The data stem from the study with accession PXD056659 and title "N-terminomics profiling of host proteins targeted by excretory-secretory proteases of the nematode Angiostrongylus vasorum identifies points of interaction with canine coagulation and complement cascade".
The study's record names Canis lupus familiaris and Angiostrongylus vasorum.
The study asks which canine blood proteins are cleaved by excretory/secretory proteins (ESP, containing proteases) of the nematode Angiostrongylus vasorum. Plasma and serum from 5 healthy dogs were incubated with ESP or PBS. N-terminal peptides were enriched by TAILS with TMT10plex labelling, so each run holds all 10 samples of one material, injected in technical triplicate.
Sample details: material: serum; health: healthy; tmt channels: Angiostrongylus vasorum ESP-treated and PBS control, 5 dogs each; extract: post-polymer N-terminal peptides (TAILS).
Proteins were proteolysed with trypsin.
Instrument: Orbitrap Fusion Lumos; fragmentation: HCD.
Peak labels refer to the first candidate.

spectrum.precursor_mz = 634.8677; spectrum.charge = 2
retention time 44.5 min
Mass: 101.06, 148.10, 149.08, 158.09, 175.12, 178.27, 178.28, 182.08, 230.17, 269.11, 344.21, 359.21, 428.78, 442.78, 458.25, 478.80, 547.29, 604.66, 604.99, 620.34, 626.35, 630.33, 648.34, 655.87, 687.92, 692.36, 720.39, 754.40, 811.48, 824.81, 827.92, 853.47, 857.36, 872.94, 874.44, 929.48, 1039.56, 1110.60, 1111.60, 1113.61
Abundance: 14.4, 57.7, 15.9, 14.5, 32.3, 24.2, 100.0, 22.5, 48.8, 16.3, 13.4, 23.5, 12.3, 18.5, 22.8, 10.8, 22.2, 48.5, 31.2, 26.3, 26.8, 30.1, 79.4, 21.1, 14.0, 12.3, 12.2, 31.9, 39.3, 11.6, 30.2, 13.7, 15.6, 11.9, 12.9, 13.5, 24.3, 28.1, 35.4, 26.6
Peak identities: 175.12 [y1 +R], 811.48 [y7], 344.21 [b1 +(tmt)-N], 458.25 [b2 +N], 626.35 [b4 +PA], 754.40 [b5 +Q], 853.47 [b6 +V], 158.09 [y1-NH3], 230.17 [cleaved tag]
Sequence: (tmt)-NNPAQVQLR
Probability: 99%
Could also be: none in contention
Cleavages seen: 6 of 8; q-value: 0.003; Measured neutral mass: 1267.721 Da